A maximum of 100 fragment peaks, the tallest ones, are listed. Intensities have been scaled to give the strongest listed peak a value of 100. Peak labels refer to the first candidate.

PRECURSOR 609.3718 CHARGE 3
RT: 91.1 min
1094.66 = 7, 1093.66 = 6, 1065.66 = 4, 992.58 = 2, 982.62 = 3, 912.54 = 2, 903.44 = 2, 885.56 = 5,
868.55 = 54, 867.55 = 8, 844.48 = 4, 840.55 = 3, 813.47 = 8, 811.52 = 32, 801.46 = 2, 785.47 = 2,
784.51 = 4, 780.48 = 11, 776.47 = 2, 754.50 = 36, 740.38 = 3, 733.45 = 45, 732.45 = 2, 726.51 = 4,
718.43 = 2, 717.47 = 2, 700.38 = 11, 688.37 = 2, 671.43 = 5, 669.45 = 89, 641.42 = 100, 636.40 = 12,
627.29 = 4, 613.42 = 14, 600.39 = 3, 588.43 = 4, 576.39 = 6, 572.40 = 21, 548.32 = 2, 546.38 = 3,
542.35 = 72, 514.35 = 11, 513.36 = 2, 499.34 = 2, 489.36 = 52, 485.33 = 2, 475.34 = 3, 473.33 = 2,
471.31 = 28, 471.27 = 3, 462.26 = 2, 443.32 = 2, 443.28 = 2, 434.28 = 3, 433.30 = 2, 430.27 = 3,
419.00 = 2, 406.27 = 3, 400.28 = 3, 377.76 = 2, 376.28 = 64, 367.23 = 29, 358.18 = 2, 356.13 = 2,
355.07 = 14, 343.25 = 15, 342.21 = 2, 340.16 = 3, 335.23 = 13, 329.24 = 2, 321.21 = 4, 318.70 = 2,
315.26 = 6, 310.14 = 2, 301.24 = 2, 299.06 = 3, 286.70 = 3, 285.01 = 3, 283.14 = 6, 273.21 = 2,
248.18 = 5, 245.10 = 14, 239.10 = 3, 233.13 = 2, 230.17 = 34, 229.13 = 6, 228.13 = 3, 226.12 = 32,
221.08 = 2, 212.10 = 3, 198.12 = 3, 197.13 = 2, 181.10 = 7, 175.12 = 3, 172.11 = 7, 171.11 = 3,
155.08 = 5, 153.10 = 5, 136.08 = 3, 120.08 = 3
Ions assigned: 155.08 int GP | 171.11 int AV | 198.12 int PQ-CO | 212.10 int GGP | 226.12 int PQ | 228.13 int IGG | 230.17 intact tag | 245.10 int PM[+15.9949] | 283.14 int GPQ | 286.70 y3-CH4SO²⁺ | 315.26 a1 | 318.70 y3²⁺ | 335.23 y4-CH4SO²⁺ | 340.16 int GGPQ | 343.25 b1 | 358.18 int PM[+15.9949]I | 367.23 y4²⁺ | 376.28 y1 | 443.32 a2 | 471.27 y6-NH3²⁺ | 471.31 b2 | 489.36 y2 | 514.35 a3 | 542.35 b3 | 572.40 y3-CH4SO | 613.42 a4 | 636.40 y3 | 641.42 b4 | 669.45 y4-CH4SO | 726.51 a5 | 733.45 y4 | 754.50 b5 | 811.52 b6 | 840.55 a7 | 844.48 y5-NH3 | 868.55 b7 | 1065.66 a9 | 1093.66 b9 | 1094.66 b9 13C
First choice: [+229.1629]-LQAVIGGPQPM[+15.9949]IK[+229.1629] (prob. 0.99)
PTMs: a TMT 6/10/11-plex tag on the N-terminus, oxidation on M11 and a TMT 6/10/11-plex tag on K13
Precursor mass error: +1.9 ppm
Share of listed intensity explained: 79%
Bond coverage: 11 of 12
From protein: Stretchin-Mlck, isoform R (Strn-Mlck, A1ZA73)
Position in protein: 988-1000
Stretches of unproven order: P8-Q9

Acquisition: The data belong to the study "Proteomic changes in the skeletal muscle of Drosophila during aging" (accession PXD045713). The specimen is from Drosophila melanogaster. Proteins were cut into peptides with trypsin. Run on Orbitrap Fusion, fragmented with HCD.